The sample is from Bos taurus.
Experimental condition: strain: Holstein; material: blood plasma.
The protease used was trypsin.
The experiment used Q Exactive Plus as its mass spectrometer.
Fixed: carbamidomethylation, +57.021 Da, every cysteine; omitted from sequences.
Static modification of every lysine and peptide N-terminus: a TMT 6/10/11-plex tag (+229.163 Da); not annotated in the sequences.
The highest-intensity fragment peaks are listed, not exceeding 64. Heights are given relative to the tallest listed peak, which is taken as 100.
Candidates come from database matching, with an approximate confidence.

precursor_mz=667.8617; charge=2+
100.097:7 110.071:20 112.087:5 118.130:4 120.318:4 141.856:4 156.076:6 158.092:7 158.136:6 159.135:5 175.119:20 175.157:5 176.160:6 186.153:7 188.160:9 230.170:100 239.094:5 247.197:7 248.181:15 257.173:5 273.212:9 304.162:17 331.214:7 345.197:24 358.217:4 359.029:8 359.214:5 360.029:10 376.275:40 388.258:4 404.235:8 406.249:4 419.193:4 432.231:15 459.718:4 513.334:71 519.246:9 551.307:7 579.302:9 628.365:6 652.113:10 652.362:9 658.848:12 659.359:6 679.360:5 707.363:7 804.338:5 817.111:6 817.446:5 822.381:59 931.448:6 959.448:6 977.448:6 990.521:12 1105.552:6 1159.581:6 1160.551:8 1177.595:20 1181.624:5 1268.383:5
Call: DSFQDHK (confidence 99%)
Modifications: only the fixed ones | Mass error: +4.2 ppm | Explained intensity: 57% | Bonds covered: 6 of 6 | From protein: Alpha-2-antiplasmin (SERPINF2, P28800) | Position in protein: 456-462 | Species: Bos taurus | Order not shown by the fragments: none
Assigned peaks: y1+ (376.28) | y2+ (513.33) | y3+ (628.37) | y6+ (990.52) | b1+ (345.20) | b2+ (432.23) | b3+ (579.30) | b4+ (707.36) | b5+ (822.38) | b6+ (959.45) | a2+ (404.24) | a3+ (551.31) | a4+ (679.36) | a6+ (931.45) | p-H2O++ (658.85) | imm H (110.07) | whole tag (230.17)